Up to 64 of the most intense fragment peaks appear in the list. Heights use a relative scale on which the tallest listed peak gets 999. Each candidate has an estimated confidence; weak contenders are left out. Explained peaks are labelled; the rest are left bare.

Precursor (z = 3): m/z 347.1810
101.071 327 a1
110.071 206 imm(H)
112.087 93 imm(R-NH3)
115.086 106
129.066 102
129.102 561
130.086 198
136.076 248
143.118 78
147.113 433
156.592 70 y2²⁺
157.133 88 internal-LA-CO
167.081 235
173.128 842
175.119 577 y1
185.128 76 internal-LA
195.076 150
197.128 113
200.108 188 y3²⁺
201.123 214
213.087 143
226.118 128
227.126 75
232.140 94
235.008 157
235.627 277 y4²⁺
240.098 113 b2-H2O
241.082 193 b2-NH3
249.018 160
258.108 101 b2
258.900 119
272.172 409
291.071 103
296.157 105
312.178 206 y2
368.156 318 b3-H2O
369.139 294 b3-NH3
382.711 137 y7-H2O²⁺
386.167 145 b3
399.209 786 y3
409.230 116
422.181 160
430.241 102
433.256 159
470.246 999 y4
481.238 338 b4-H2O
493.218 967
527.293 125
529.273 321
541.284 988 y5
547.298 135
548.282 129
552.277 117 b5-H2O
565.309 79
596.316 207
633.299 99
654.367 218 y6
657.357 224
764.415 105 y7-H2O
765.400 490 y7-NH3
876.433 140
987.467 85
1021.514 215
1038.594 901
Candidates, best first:
1. QEQLAASHR, 0.99
Modified residues: none
Chemical formula: C42H70N16O15
Theoretical neutral mass: 1038.5207 Da
Precursor mass error: +0.5 ppm
Bonds covered: 7 of 8
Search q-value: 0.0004
Observed mass: 1038.521 Da
Order not shown by the fragments: Q1-E2

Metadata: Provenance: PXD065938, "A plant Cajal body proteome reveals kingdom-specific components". Species: Nicotiana benthamiana. Conditions of this sample: material: leaf nuclear fractions and isolated Cajal bodies; extract: fluorescence-activated sorted nuclei and particles, crosslink reversed; method: label-free, Orbitrap Exploris 480, top20 HCD; pooled peak list. The digestion used trypsin. The software merged each recognised isotope cluster into one peak at charge 1.